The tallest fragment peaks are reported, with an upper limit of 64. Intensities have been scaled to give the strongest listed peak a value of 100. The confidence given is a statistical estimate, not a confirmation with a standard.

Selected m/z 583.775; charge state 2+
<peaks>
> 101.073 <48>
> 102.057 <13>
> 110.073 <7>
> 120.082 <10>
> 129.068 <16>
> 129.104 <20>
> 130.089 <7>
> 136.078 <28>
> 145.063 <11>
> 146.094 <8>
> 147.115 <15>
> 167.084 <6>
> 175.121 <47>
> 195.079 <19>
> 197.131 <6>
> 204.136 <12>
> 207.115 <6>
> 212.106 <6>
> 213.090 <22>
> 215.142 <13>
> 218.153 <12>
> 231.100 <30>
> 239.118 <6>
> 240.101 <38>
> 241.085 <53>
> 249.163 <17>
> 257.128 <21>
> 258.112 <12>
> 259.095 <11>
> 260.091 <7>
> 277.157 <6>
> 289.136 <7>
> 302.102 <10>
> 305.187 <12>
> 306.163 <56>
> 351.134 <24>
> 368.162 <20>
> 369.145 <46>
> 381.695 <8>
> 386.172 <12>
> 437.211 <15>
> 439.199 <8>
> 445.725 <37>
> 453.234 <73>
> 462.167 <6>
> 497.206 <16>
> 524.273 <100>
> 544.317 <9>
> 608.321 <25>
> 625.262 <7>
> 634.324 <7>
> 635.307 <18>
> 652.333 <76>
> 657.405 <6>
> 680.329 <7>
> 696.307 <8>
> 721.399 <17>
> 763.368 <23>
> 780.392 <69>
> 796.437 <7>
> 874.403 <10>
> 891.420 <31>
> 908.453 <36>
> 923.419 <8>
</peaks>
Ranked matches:
  EEQQQAFMR	99%
Calculated mass: 1165.5186 Da; Bonds covered: 7 of 8; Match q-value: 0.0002; Neutral mass: 1165.535 Da
Marked peaks:
101.073	imm Q
102.057	a1
120.082	imm F
175.121	y1
231.100	a2
240.101	EQ-H2O internal
241.085	b2-H2O
257.128	QQ internal
258.112	EQ internal
259.095	b2
289.136	y2-NH3
306.163	y2
368.162	EQQ-H2O internal
369.145	b3-H2O
386.172	EQQ internal
453.234	y3
497.206	b4-H2O
524.273	y4
625.262	b5-H2O
635.307	y5-NH3
652.333	y5
696.307	b6-H2O
763.368	y6-NH3
780.392	y6
891.420	y7-NH3
908.453	y7

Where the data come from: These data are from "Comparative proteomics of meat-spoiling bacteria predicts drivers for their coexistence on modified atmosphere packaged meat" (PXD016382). Sample details: material: bacterial cells; medium: meat simulation medium; time: exponential growth phase. Digestion was done with trypsin. Acquisition details: instrument Q Exactive HF-X, fragmentation HCD.